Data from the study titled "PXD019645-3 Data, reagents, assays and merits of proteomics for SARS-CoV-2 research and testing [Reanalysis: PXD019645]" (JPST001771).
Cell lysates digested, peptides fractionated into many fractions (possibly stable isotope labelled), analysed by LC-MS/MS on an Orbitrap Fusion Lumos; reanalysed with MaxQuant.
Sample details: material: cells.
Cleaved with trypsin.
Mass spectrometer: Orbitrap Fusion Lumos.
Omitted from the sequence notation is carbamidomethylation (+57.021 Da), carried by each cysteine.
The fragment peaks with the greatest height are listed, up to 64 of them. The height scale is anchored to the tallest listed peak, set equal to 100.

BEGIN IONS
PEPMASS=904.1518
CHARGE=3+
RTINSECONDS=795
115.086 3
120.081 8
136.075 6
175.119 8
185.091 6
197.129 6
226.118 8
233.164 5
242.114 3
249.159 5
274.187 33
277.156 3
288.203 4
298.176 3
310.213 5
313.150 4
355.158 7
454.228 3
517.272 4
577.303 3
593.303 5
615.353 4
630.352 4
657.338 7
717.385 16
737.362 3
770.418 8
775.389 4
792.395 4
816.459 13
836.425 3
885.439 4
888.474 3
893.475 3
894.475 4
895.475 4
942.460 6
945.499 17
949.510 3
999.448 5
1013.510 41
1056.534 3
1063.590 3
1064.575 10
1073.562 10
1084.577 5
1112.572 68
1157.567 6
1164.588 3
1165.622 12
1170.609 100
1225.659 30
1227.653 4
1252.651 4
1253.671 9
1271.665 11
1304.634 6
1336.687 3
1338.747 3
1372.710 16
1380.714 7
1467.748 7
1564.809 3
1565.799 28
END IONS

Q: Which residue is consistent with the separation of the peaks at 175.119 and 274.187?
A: With a residue mass of 99.068, valine (V) matches the gap of 99.068.

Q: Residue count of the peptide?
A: It has 25 residues.

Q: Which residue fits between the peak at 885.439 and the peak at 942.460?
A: The residue matching the gap of 57.021 is glycine (G), residue mass 57.021.

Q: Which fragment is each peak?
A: {"175.119": "y1", "274.187": "y2", "517.272": "y4", "630.352": "y5", "717.385": "y6", "816.459": "y7", "945.499": "y8", "1073.562": "y9", "1170.609": "y10", "1271.665": "y11", "1372.710": "y12", "277.156": "b2", "657.338": "b6", "770.418": "b7", "885.439": "b8", "942.460": "b9", "1013.510": "b10", "1112.572": "b11", "1225.659": "b12", "1338.747": "b13", "1056.534": "y9-NH3", "577.303": "y10-NH3++", "1253.671": "y11-H2O", "249.159": "a2", "1084.577": "a11", "226.118": "internal PQ", "355.158": "internal PQE", "454.228": "internal PQEV", "136.075": "immonium Y"}

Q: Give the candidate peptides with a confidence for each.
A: YLATAHIDGAVIITTPQEVSLQDVR
Est. probability: 0.99

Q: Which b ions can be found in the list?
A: b2, b6, b7, b8, b9, b10, b11, b12 and b13.

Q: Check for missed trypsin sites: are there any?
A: No missed sites.

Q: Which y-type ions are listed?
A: y1, y2, y4, y5, y6, y7, y8, y9, y10, y11 and y12.